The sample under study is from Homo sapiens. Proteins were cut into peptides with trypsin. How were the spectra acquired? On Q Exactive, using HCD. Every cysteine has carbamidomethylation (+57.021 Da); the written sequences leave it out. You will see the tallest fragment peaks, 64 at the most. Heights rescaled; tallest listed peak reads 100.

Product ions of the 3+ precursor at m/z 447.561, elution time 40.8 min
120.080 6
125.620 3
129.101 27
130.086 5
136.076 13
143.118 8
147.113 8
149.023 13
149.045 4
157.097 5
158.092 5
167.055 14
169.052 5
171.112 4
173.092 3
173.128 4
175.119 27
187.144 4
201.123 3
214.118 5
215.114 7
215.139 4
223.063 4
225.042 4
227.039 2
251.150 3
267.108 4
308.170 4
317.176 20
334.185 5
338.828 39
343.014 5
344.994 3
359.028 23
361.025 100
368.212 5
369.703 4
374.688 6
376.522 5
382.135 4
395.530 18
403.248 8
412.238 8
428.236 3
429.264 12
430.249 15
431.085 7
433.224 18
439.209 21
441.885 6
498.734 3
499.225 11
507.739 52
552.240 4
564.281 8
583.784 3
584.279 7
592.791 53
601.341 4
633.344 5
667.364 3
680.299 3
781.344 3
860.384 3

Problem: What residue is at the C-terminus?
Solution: Arginine, i.e. R.

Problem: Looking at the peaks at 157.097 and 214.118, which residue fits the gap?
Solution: For a gap of 57.021, the match is glycine (G), with residue mass 57.021.

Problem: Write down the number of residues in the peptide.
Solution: It has 11 residues.

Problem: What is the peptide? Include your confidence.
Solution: [+43.0058]-LGIHEDSTNRR (0.85)

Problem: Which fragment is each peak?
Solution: y1 175.12, y5 633.34, y5²⁺ 317.18, y6²⁺ 374.69, y7²⁺ 439.21, y8²⁺ 507.74, y8³⁺ 338.83, y9²⁺ 564.28, y9³⁺ 376.52, y10²⁺ 592.79, y10³⁺ 395.53, b1 157.10, b2 214.12, b10²⁺ 583.78, y1-NH3 158.09, y3-NH3 428.24, y5-H2O²⁺ 308.17, y7-NH3 860.38, y8-H2O²⁺ 498.73, y8-NH3²⁺ 499.23, y10-NH3²⁺ 584.28, a1 129.10, precursor-NH3³⁺ 441.89, int HED 382.14